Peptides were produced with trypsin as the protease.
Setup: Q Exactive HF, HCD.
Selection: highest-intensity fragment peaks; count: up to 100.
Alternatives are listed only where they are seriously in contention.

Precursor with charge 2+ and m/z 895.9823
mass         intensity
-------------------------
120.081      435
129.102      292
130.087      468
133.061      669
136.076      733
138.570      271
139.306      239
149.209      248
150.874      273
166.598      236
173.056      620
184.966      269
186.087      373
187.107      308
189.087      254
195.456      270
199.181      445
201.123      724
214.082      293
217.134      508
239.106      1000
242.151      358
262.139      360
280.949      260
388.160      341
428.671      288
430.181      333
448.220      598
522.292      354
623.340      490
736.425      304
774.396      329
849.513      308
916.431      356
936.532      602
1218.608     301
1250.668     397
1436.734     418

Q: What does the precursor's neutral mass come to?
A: Computed: 1789.950 Da. Method: (m/z − 1.00728) × 2.

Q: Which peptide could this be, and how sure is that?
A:
1. LLQGEADQSLLTFIDK	0.98

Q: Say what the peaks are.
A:
262.139 → y2
522.292 → y4
623.340 → y5
736.425 → y6
849.513 → y7
936.532 → y8
1250.668 → y11
1436.734 → y13
129.102 → y1-H2O
130.087 → y1-NH3
774.396 → y14-NH3^2
199.181 → a2
120.081 → F immonium

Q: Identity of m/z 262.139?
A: m/z 262.139 is due to y2, that is, the last 2 residues (DK), charge 1+.

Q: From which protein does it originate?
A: DNA-dependent protein kinase catalytic subunit (PRKDC, P78527), residues 3052 to 3067.

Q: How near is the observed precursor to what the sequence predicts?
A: Calculated m/z 895.9804 implies an error of +2.2 ppm.

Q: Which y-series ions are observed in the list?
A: y2, y4, y5, y6, y7, y8, y11 and y13.